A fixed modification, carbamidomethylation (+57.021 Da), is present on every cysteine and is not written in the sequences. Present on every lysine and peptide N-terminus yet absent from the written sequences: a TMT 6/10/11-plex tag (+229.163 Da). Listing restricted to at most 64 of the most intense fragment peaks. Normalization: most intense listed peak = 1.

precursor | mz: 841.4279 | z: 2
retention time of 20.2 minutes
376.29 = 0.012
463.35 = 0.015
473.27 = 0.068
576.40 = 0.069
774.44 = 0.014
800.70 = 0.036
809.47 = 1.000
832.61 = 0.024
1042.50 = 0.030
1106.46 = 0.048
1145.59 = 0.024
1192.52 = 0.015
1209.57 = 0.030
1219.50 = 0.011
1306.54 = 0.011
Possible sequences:
- GADQNEM(+15.99)DISK (confidence 90%)
Formula: C63[13C]8H118N16[15N]2O26S
Calculated mass: 1680.8394 Da
Precursor mass error: +1.1 ppm
Share of listed intensity explained: 21%
From protein: Nucleosome-remodeling factor subunit BPTF (BPTF, Q12830)
Location: 1106-1116
Taxon: Homo sapiens
Precursor neutral mass: 1680.841 Da
Residues the ladder does not order: G1-D3, Q4-D8
Fragment matches: y1 (376.29) | y2 (463.35) | b3 (473.27) | y3 (576.40) | parent-H2O++ (832.61) | b8 (1106.46) | y8-NH3 (1192.52) | y8 (1209.57) | b9 (1219.50)

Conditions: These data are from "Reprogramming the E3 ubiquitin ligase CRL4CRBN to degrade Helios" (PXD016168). organism=Homo sapiens. The sample: run type: fraction series; strain: Jurkat; material: cells; health: T-cell acute lymphoblastic leukemia cell line; time: 4 hours; tmt channels: vehicle (DMSO) x3, ALV1 1 µM, ALV2 1 µM; fraction: 6. Enzyme: trypsin. Acquired on Orbitrap Fusion Lumos with CID. Fragment masses are of low resolution, good to about 0.5 m/z.